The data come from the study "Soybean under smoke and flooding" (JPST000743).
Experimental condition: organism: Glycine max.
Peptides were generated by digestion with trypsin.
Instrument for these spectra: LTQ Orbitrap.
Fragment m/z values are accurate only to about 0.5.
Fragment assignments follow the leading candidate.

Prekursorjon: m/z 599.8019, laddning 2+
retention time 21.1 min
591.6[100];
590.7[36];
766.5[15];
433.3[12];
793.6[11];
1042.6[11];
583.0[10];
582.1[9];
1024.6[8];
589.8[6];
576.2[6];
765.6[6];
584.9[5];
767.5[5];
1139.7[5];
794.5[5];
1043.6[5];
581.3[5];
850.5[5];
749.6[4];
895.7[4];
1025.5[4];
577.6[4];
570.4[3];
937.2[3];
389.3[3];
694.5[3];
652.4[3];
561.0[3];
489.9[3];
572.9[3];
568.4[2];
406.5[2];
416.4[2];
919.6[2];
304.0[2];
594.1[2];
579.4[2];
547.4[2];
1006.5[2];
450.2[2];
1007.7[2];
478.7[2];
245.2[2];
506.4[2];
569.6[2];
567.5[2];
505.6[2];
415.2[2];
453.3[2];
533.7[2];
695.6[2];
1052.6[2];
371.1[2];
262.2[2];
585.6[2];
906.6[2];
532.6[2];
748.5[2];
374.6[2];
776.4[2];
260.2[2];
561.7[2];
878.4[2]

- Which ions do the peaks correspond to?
  262.2 y2 | 406.5 y4 | 652.4 y6 | 766.5 y7 | 895.7 y8 | 1042.6 y9 | 433.3 b3 | 547.4 b4 | 694.5 b5 | 793.6 b6 | 850.5 b7 | 1024.6 b9 | 245.2 y2-NH3 | 389.3 y4-NH3 | 416.4 b3-NH3 | 919.6 b8-H2O | 1006.5 b9-H2O | 765.6 a6 | 590.7 parent-H2O(2+) | 695.6 b5 M+1 | 767.5 y7 M+1 | 794.5 b6 M+1 | 1043.6 y9 M+1

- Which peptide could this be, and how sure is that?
  RFENFVGSSR 0.99

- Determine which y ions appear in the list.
  y2, y4, y6, y7, y8 and y9.